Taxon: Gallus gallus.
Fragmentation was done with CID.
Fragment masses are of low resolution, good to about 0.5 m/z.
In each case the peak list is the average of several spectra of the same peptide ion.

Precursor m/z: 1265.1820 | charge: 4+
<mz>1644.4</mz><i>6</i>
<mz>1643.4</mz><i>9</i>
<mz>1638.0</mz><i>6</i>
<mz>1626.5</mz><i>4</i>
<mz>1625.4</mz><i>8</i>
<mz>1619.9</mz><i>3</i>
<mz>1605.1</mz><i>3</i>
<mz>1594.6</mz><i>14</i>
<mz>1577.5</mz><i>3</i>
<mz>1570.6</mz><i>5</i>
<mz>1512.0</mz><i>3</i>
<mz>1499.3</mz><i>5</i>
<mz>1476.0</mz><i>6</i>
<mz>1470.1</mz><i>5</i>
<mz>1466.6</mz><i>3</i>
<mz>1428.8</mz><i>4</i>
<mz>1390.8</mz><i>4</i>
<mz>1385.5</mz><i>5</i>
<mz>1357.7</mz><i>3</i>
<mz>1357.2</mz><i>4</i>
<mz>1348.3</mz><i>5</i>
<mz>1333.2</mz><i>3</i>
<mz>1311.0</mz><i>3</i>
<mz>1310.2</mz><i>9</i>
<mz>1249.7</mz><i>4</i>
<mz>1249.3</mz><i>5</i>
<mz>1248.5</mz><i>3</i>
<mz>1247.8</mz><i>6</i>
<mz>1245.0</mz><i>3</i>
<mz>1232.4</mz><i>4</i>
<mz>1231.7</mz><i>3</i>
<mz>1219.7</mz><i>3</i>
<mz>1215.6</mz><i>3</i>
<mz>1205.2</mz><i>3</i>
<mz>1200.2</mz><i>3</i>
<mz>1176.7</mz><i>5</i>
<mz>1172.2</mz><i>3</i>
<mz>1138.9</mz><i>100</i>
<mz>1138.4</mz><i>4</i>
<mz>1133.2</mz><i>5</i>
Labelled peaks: 1138.9 -> y31+++ | 1594.6 -> b44+++
Matches: {"TVQGYLIQILADQSLPPEVRMMAC(+57.02)AVIFETRPALALITTIANVAMK": "highly likely, 90%"}
Modifications: carbamidomethylation on C24 | Monoisotopic mass: 5056.6990 Da | Bonds covered: 2 of 45 | Protein: Vitellogenin-2 (VTG2, P02845) | Residues: 532-577 | Protein's organism: Gallus gallus | Residues the ladder does not order: T1-L15, P16-A44, M45-K46